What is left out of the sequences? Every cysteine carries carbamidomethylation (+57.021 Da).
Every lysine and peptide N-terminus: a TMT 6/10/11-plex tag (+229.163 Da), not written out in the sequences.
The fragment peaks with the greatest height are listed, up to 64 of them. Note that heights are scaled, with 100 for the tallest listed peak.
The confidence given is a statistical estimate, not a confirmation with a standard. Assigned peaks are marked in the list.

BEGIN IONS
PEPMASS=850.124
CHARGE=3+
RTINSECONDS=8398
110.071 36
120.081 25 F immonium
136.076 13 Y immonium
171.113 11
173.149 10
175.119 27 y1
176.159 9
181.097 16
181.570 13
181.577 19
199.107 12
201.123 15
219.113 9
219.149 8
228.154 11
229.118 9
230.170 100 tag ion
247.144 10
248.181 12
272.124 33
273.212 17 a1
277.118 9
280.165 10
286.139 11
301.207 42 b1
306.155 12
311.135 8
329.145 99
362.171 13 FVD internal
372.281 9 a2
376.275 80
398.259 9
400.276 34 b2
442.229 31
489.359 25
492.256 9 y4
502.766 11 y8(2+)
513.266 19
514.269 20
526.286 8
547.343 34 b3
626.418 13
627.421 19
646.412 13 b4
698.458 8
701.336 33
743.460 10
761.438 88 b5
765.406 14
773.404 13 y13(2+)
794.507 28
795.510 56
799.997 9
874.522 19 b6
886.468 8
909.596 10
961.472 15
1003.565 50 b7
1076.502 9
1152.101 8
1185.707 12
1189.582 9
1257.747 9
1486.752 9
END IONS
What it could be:
1. AVFVDLEP[+15.9949]TVIDEIRNGPYR (70%)
2. other (30%)
Neutral mass: 2547.350 Da

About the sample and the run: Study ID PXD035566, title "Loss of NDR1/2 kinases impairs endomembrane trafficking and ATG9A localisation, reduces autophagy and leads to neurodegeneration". organism=Mus musculus. The sample: strain: C57BL/6J background; material: hippocampus; time: postnatal day 20; extract: total proteome (phospho-enrichment flow-through), high-pH reversed-phase fraction; tmt mix: 5 control and 5 Ndr1/2 double knockout hippocampi; fraction: high-pH fraction 4. enzyme=trypsin. The instrument in this experiment was Orbitrap Eclipse; ions were fragmented by HCD.